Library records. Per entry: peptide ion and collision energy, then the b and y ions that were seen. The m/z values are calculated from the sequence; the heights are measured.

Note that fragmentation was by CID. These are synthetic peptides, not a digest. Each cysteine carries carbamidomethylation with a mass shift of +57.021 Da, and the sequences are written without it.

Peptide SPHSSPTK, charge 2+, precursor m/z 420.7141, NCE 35
147.113	53	y1
185.092	28	b2
205.095	2	b4++
248.160	4	y2
260.142	5	y5++
322.151	6	b3
345.213	3	y3
377.198	35	y7++
409.183	10	b4
432.245	1	y4
496.215	8	b5
519.277	1	y5
593.268	1	b6
656.336	30	y6
694.315	100	b7
753.389	1	y7

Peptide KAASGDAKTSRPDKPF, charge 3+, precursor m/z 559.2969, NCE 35
166.086	1	y1
196.121	1	y3++
200.139	1	b2
208.119	1	b5++
263.139	16	y2
271.176	1	b3
301.151	1	b7++
302.160	1	y5++
358.208	1	b4
365.198	1	b8++
380.211	1	y6++
391.234	7	y3
415.230	1	b5
423.727	1	y7++
459.238	1	b10++
474.251	3	y8++
506.261	1	y4
530.257	14	b6
537.289	3	b11++
538.298	3	y9++
573.817	20	y10++
601.294	2	b7
603.314	3	y5
631.330	2	y11++
643.328	23	b13++
659.841	8	y12++
703.357	11	y13++
707.376	38	b14++
729.389	5	b8
738.876	56	y14++
759.415	1	y6
774.394	100	y15++
830.437	1	b9
846.447	2	y7
917.469	1	b10
947.495	5	y8
1073.570	1	b11
1075.589	1	y9
1146.627	1	y10
1261.654	1	y11
1285.650	1	b13
1318.675	1	y12
1405.707	1	y13

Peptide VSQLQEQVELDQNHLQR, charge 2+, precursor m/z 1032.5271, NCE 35
303.178	3	y2
315.166	1	b3
416.262	8	y3
428.250	6	b4
512.270	1	y8++
553.320	15	y4
556.309	6	b5
576.791	1	y9++
626.326	1	y10++
667.363	29	y5
685.352	8	b6
690.355	2	y11++
754.876	1	y12++
795.422	100	y6
813.410	13	b7
818.906	7	y13++
875.448	28	y14++
881.442	1	b15++
910.449	64	y7
912.479	27	b8
939.477	17	y15++
945.471	1	b16++
1041.521	8	b9
1152.576	91	y9
1154.605	18	b10
1251.644	43	y10
1269.632	19	b11
1379.703	28	y11
1397.691	4	b12
1508.745	38	y12
1511.734	3	b13
1636.804	13	y13
1648.792	10	b14
1749.888	1	y14
1761.877	13	b15
1889.935	16	b16

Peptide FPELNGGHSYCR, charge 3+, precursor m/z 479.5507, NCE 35
168.078	1	y2++
175.119	1	y1
245.128	10	b2
293.126	1	y4++
335.150	1	y2
361.656	4	y5++
374.171	5	b3
390.166	3	y6++
418.677	9	y7++
426.704	22	b8++
470.220	21	b9++
475.698	1	y8++
487.255	2	b4
498.213	8	y3
532.241	28	y9++
551.751	1	b10++
585.245	18	y4
596.762	93	y10++
601.298	3	b5
631.767	1	b11++
645.288	100	y11++
658.320	1	b6
715.341	1	b7
722.304	1	y5
779.325	1	y6
836.347	1	y7
852.400	1	b8
950.390	1	y8

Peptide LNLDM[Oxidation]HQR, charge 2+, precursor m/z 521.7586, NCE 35
175.119	12	y1
228.134	56	b2
294.140	10	y4++
303.178	48	y2
341.218	11	b3
351.653	4	y5++
408.195	100	y6++
434.703	2	b7++
440.236	26	y3
456.245	35	b4
465.217	77	y7++
587.272	52	y4
603.281	6	b5
702.299	77	y5
740.340	29	b6
815.383	64	y6
868.398	19	b7
929.426	5	y7

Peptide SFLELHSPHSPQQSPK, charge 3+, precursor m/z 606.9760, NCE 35
230.132	1	y4++
235.108	15	b2
244.166	3	y2
294.161	2	y5++
331.198	3	y3
342.687	3	y6++
348.192	9	b3
364.192	2	b6++
386.203	3	y7++
454.733	16	y8++
456.235	3	b8++
459.256	3	y4
477.234	6	b4
503.259	12	y9++
524.764	10	b9++
546.775	16	y10++
568.280	28	b10++
590.318	10	b5
615.305	21	y11++
671.847	15	y12++
680.836	2	b12++
684.367	25	y6
727.377	23	b6
736.368	53	y13++
744.865	4	b13++
771.400	18	y7
788.381	7	b14++
792.910	100	y14++
814.409	5	b7
836.908	4	b15++
866.444	2	y15++
908.458	5	y8
911.462	2	b8
1005.511	7	y9
1048.521	2	b9
1092.543	3	y10
1135.553	2	b10
1342.686	1	y12